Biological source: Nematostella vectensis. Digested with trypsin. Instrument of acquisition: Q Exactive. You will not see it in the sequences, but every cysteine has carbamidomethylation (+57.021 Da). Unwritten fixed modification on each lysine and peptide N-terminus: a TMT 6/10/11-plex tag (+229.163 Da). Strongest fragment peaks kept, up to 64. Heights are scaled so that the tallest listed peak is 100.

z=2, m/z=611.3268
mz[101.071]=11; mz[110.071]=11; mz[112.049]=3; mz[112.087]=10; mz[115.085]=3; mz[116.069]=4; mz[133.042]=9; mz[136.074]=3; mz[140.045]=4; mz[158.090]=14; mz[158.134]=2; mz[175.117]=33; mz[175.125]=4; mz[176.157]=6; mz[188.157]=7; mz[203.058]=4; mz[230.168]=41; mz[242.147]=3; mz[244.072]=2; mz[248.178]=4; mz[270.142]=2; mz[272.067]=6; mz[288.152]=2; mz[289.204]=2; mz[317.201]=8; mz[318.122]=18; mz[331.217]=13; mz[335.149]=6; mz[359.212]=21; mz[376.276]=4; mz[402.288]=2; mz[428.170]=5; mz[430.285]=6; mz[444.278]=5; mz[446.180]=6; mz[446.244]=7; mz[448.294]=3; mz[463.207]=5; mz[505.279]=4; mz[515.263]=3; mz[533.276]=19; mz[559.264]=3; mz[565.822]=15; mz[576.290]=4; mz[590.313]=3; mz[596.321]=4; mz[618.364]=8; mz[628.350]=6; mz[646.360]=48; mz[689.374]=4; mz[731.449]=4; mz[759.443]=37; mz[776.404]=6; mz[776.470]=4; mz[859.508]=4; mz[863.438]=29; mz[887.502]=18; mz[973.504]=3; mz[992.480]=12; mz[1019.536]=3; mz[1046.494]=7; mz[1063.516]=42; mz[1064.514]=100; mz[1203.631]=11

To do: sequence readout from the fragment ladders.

With m/z 611.3268 and charge 2+, the precursor has a neutral mass of 1220.639 Da.

y ions: C-terminus first, starting mass water plus a proton (19.018):
y1 175.117: +156.099 = R
y2 335.149: +160.032 = C(+57.02)
y3 463.207: +128.058 = Q
y4 576.290: +113.083 = L/I
y5 689.374: +113.084 = L/I
y6 776.404: +87.030 = S
y7 863.438: +87.034 = S
Beyond the last y ion, up to the whole peptide (MH+): 358.21 = E with the terminal +229.16

b series | from N-terminus | start H+ (1.007):
b1 359.212: +358.205 = E with the terminal +229.16
b2 446.244: +87.032 = S
b3 533.276: +87.032 = S
b4 646.360: +113.084 = L/I
b5 759.443: +113.083 = L/I
b6 887.502: +128.059 = Q
Interval from the last b ion to the full peptide (MH+ less H2O): 316.13 = a gap (could be C(+57.02) + R, in either order)

matched_peptide = ESSLLQCR; calculated_mass = 1220.639 Da. Caveat: nothing in these steps tells L from I.

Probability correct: 99%
Matched peaks: {"immonium Q": 101.07, "immonium R-NH3": 112.09, "immonium C(cam)": 133.04, "y1-NH3": 158.09, "y1": 175.12, "whole tag": 230.17, "LQ internal": 242.15, "SSL-H2O internal": 270.14, "SSL internal": 288.15, "y2-NH3": 318.12, "a1": 331.22, "y2": 335.15, "b1": 359.21, "y3-NH3": 446.18, "b2": 446.24, "y3": 463.21, "a3": 505.28, "b3-H2O": 515.26, "b3": 533.28, "y4-NH3": 559.26, "y4": 576.29, "a4": 618.36, "b4-H2O": 628.35, "b4": 646.36, "y5": 689.37, "a5": 731.45, "b5": 759.44, "y6": 776.40, "a6": 859.51, "y7": 863.44, "b6": 887.50}